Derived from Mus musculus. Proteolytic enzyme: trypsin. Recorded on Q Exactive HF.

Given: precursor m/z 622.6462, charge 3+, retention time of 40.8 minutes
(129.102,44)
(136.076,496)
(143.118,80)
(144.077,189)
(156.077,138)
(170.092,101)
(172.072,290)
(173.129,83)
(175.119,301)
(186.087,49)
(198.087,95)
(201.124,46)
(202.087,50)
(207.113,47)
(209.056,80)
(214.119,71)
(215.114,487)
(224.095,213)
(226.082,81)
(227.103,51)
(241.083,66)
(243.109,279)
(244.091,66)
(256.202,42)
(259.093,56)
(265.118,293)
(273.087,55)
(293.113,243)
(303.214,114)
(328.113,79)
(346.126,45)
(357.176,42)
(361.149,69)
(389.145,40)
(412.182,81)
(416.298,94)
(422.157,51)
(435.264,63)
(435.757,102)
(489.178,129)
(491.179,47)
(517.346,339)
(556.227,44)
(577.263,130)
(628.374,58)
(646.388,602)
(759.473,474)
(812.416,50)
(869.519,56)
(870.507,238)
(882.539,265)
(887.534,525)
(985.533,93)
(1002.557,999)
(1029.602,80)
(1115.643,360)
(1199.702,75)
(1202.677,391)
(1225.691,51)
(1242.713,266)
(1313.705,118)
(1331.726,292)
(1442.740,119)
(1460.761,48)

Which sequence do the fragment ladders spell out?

Taking the precursor at m/z 622.6462 with its charge of 3+, we get a neutral mass of 1864.917 Da.

y ions in order from the C-terminus, measured from water plus a proton (19.018):
y1 175.119: +156.101 = R
y2 303.214: +128.095 = K
y3 416.298: +113.084 = L/I
y4 517.346: +101.048 = T
y5 646.388: +129.042 = E
y6 759.473: +113.085 = L/I
y7 887.534: +128.061 = Q
y8 1002.557: +115.023 = D
y9 1115.643: +113.086 = L/I
y10 1202.677: +87.034 = S
y11 1331.726: +129.049 = E
y12 1460.761: +129.035 = E
Final y -> MH+: 405.16 = residues left unassigned

b series, read from the N-terminus, beginning at a proton (1.007):
b1 172.072: +171.065 = N with the terminal +57.02
b2 243.109: +71.037 = A

Between the cleavages of b 243.109 and y 1460.761, by the precursor mass: 163.06 = Y

The assignment is [Carbamidomethyl]-NAYEESLDQLETLKR, and calculation gives its mass as 1864.917 Da. The mass differences alone cannot distinguish L from I.

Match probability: 90%
Peak labels:
136.076	imm(Y)
144.077	a1
172.072	b1
173.129	internal SL-CO
175.119	y1
201.124	internal SL
215.114	a2
226.082	b2-NH3
241.083	internal EE-H2O
243.109	b2
244.091	internal DQ
259.093	internal EE
265.118	internal YE-CO
293.113	internal YE
303.214	y2
328.113	internal EES-H2O
346.126	internal EES
357.176	internal LDQ
389.145	b3-NH3
416.298	y3
422.157	internal YEE
435.264	y7-H2O^2+
435.757	y7-NH3^2+
517.346	y4
628.374	y5-H2O
646.388	y5
759.473	y6
812.416	y13^2+
869.519	y7-H2O
870.507	y7-NH3
887.534	y7
985.533	y8-NH3
1002.557	y8
1115.643	y9
1202.677	y10
1313.705	y11-H2O
1331.726	y11
1442.740	y12-H2O
1460.761	y12